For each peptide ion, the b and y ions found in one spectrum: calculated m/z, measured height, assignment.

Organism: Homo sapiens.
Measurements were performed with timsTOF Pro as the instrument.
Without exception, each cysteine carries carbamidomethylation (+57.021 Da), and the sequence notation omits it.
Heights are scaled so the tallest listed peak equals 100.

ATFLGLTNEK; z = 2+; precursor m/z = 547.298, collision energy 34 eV
{390.20, 65} [y3] {433.24, 35} [b4] {491.25, 80} [y4] {604.33, 100} [y5] {661.35, 92} [y6] {774.44, 88} [y7] {921.50, 44} [y8]

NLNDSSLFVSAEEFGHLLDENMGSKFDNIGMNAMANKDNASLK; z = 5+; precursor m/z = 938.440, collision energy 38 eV
{532.31, 58} [y5] {775.43, 51} [y7] {889.47, 34} [y8] {930.94, 42} [b17(2+)] {1045.00, 100} [b19(2+)] {1109.52, 51} [b20(2+)] {1113.54, 42} [y21(2+)]

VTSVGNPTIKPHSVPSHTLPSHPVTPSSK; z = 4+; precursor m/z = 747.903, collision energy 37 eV
{418.23, 78} [y4] {519.28, 25} [y5] {715.40, 33} [y7] {786.41, 100} [y15(2+)] {852.46, 49} [y8] {879.46, 43} [y17(2+)] {996.52, 53} [y19(2+)] {997.57, 66} [b10]
{1036.54, 79} [y10] {1235.66, 22} [b24(2+)]